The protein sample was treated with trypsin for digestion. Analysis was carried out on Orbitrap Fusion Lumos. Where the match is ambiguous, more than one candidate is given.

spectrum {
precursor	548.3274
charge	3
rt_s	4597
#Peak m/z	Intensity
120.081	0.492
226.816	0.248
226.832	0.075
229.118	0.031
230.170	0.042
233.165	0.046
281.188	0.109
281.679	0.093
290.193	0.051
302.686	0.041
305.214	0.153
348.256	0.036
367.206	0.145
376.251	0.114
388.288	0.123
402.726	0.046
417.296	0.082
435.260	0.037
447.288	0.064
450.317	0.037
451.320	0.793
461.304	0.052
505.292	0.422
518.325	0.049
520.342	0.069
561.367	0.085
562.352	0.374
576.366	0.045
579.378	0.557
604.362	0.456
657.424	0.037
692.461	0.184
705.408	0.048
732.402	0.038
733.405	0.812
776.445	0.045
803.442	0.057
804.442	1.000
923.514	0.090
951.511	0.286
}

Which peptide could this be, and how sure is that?
[+304.2071]-AEVEAFLQK[+304.2071], probability 99%

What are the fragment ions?
120.081 imm. F
229.118 int. EV
281.679 y2-NH3 2+
290.193 y2 2+
305.214 intact tag
348.256 a1
376.251 b1
451.320 y1
505.292 b2
561.367 y2-H2O
562.352 y2-NH3
576.366 a3
579.378 y2
604.362 b3
692.461 y3
705.408 a4
733.405 b4
776.445 a5
804.442 b5
923.514 a6
951.511 b6